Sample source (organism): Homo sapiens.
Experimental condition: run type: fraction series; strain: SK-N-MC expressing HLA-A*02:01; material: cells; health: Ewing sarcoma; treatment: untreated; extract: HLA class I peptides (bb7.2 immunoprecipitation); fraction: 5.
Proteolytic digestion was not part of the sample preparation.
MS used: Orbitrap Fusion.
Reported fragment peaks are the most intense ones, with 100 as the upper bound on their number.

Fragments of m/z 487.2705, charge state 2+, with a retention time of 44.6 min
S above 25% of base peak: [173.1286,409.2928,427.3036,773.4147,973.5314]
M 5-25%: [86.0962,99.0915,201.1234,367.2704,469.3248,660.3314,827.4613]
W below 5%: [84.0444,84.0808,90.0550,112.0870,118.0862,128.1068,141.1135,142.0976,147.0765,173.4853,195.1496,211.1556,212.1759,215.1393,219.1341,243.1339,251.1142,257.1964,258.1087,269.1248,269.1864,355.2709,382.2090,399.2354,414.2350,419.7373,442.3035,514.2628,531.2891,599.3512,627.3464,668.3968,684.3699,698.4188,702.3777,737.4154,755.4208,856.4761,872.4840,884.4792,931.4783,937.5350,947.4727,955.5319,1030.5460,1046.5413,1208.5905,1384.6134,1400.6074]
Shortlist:
1. TVLERVEGA: 0.99
Modified residues: none
Calculated mass: 972.5240 Da
Precursor error: +2.5 ppm
Intensity explained: 55%
Bonds covered: 8 of 8
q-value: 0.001
From protein: Proton-transporting V-type ATPase complex assembly regulator TMEM9 (TMEM9, Q9P0T7)
Residues: 152-160
Protein's organism: Homo sapiens
Stretches of unproven order: none
Peak assignments:
imm E-18	84.0444
imm L/I	86.0962
y1	90.0550
imm R-17	112.0870
y2	147.0765
a2	173.1286
b2	201.1234
internal LE-28	215.1393
internal LE	243.1339
y3-18	258.1087
internal LER	399.2354
b7^2+	414.2350
y5-17	514.2628
y5	531.2891
b5	599.3512
y6	660.3314
b6	698.4188
y7	773.4147
b7	827.4613
y8	872.4840
b8	884.4792
p	973.5314